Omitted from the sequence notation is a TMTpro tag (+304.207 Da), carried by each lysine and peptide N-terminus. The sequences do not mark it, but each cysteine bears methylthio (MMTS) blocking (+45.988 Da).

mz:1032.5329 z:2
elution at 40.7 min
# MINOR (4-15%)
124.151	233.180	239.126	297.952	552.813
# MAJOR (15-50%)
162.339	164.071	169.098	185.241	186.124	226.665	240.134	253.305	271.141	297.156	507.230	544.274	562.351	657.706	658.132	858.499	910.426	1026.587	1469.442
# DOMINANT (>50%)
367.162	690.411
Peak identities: 544.274 is y6; 910.426 is y10; 562.351 is b3 +GSL; 690.411 is b4 +Q; 858.499 is b6 +PA; 1026.587 is b8 +PA; 240.134 is internal APA; 271.141 is internal AAQ; 297.156 is internal QPA; 367.162 is internal PPGD
First choice: GSLQPAPAQPPGDPAAQAS - 90%
Formula: C83[13C]7H143N23[15N]2O30
Share of listed intensity explained: 54%
Bonds covered: 6 of 18
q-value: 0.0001
Source protein: Ubiquitin domain-containing protein UBFD1 (UBFD1, O14562)
Residues: 52-70
Termini: one end was not made by the enzyme

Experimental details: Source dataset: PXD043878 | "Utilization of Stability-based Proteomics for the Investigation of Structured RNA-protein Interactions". The specimen is from Homo sapiens. Recorded for this sample: strain: LNCaP; material: nuclear lysate. Enzyme used for proteolysis: trypsin. The spectra come from Orbitrap Exploris 480, and fragmentation was by HCD.